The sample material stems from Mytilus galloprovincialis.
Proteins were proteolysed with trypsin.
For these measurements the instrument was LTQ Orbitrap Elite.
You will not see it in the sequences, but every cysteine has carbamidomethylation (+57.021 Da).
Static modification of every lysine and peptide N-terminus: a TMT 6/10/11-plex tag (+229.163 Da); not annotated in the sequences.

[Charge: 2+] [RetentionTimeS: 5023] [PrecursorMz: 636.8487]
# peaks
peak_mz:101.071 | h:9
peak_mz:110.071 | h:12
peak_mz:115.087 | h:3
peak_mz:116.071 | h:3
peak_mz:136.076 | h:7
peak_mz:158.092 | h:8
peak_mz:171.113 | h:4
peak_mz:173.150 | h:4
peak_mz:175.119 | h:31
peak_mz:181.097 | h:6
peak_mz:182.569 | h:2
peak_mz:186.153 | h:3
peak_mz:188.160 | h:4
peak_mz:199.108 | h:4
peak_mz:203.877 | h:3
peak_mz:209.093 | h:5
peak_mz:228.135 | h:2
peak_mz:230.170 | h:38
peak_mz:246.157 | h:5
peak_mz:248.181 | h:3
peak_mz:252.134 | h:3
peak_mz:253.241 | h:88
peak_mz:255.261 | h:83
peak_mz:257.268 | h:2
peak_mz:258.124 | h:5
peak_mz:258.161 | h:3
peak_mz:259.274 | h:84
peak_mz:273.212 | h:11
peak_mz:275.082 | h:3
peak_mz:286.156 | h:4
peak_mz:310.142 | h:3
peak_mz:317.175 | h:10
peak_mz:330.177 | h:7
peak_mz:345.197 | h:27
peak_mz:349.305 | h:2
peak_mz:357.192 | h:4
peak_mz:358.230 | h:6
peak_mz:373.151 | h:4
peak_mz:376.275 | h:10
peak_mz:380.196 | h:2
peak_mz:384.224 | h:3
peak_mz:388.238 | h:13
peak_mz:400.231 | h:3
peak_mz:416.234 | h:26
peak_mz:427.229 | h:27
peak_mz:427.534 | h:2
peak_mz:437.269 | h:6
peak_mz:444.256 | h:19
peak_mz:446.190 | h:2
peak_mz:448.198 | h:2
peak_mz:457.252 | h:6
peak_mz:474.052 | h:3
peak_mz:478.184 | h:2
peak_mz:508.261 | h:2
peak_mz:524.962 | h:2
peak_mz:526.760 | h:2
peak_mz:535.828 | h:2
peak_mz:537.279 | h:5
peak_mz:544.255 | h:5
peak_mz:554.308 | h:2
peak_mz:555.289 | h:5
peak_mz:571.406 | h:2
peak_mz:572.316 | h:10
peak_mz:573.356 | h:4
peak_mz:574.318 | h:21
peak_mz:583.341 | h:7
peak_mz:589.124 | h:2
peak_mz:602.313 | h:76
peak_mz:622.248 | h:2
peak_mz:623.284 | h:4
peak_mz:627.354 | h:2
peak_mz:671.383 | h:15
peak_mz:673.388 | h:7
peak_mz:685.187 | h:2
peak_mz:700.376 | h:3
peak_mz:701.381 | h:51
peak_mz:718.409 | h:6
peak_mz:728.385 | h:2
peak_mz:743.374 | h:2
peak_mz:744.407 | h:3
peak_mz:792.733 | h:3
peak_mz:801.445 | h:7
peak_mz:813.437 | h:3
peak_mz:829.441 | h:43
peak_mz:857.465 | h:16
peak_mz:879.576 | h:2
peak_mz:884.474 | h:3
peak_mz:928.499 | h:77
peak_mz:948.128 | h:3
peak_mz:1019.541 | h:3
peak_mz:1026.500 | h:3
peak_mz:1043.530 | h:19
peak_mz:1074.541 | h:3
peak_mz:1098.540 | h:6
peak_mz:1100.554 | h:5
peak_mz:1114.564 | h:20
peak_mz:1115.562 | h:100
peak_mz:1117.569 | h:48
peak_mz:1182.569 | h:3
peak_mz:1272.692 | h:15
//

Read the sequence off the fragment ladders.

The neutral mass of the precursor (m/z 636.8487, 2+) is 1271.683 Da.

y ladder, starting at 19.018 for water plus a proton, read from the C-terminus:
y1 175.119: +156.101 = R
y2 246.157: +71.038 = A
y4 444.256: +198.099 = a mass that would fit P + T
y5 572.316: +128.060 = Q
y6 671.383: +99.067 = V
y7 857.465: +186.082 = W
y8 928.499: +71.034 = A
Delta mass, final y ion to intact peptide (MH+): 344.19 = D with the terminal +229.16

In the b series, reading runs from the N-terminus and begins at a proton (1.007):
b1 345.197: +344.190 = D with the terminal +229.16
b2 416.234: +71.037 = A
b3 602.313: +186.079 = W
b4 701.381: +99.068 = V
b5 829.441: +128.060 = Q

From these steps alone: DAWVQ[198.099 Da]AR.

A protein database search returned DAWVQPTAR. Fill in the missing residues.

Gap 198.099 -> PT (198.100)
Peptide mass: 1271.683 Da (calculated).

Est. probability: 0.99
Peak assignments: immonium Q 101.071 | y1-NH3 158.092 | y1 175.119 | cleaved tag 230.170 | y2 246.157 | y3-NH3 330.177 | b1 345.197 | AWV internal 357.192 | a2 388.238 | b2 416.234 | y4-NH3 427.229 | y4 444.256 | y5-H2O 554.308 | y5-NH3 555.289 | y5 572.316 | a3 574.318 | b3 602.313 | y6 671.383 | a4 673.388 | b4 701.381 | a5 801.445 | b5 829.441 | y7 857.465 | y8 928.499 | precursor 1272.692